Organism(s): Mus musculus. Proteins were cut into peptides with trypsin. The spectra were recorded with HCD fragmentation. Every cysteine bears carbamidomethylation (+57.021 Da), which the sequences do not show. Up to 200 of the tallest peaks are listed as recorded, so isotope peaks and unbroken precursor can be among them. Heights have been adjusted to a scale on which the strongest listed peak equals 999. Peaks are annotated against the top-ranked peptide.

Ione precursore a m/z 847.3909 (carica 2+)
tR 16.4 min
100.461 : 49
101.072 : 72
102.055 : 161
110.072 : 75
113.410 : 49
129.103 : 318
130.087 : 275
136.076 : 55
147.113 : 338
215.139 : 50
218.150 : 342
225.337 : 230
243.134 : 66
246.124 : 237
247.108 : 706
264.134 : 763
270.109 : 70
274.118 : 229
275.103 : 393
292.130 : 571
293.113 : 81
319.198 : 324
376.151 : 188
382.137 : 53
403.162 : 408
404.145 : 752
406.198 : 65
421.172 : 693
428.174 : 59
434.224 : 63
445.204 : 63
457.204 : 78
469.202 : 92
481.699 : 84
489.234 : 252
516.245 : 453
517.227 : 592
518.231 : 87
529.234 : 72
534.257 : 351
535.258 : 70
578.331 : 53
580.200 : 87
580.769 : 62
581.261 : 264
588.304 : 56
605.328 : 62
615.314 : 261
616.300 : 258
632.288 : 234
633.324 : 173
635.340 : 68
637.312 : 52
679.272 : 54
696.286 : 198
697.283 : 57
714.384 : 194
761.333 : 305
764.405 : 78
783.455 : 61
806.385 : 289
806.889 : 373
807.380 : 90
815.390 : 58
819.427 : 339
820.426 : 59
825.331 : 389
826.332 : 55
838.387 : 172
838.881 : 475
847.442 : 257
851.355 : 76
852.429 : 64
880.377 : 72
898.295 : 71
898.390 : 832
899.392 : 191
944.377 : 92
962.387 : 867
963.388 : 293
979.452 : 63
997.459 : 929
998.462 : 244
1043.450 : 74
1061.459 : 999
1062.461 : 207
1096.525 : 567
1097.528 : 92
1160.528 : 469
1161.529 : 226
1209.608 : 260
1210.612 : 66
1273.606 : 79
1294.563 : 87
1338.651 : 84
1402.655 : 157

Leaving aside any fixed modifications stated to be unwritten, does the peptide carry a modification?
Yes, specifically oxidation on M10.

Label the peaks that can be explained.
y1 +K (147.113), y2 +A (218.150), y3 +T (319.198), y4 +D (434.224), y5 +M[Oxidation] (581.261), y6 +D (696.286), y7 +E (825.331), y8 +H (962.387), y8++ (481.699), y9 +V (1061.459), y10 +V (1160.528), y10++ (580.769), y11 +L (1273.606), y11++ (637.312), y12 +E (1402.655), b2 +QY (292.130), b3 +E (421.172), b4 +L (534.257), b5 +V (633.324), y1-H2O (129.103), y1-NH3 (130.087), y6-CH4SO (632.288), y7-CH4SO (761.333), y8-CH4SO (898.390), y8-H2O (944.377), y9-CH4SO (997.459), y9-H2O (1043.450), y10-CH4SO (1096.525), y11-CH4SO (1209.608), y12-CH4SO (1338.651), b2-H2O (274.118), b2-NH3 (275.103), b3-H2O (403.162), b3-NH3 (404.145), b4-H2O (516.245), b4-NH3 (517.227), b5-H2O (615.314), b5-NH3 (616.300), b6-H2O (714.384), b7-NH3 (852.429), a1 (101.072), a2 (264.134), a5 (605.328), precursor-CH4SO++ (815.390), precursor-H2O++ (838.387), precursor-NH3++ (838.881), int EL-CO (215.139), int EL (243.134), int YE (293.113), int HED (382.137), int YEL (406.198), imm E (102.055), imm H (110.072), imm Y (136.076), b4-NH3 isotope (518.231), b4 isotope (535.258), y6 isotope (697.283), y7 isotope (826.332), y8-CH4SO isotope (899.392), y8 isotope (963.388), y9-CH4SO isotope (998.462), y9 isotope (1062.461), y10-CH4SO isotope (1097.528), y10 isotope (1161.529), y11-CH4SO isotope (1210.612)

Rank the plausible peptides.
QYELVVHEDM[Oxidation]DTAK
Conf.: confident, 99%
Runners-up: none in contention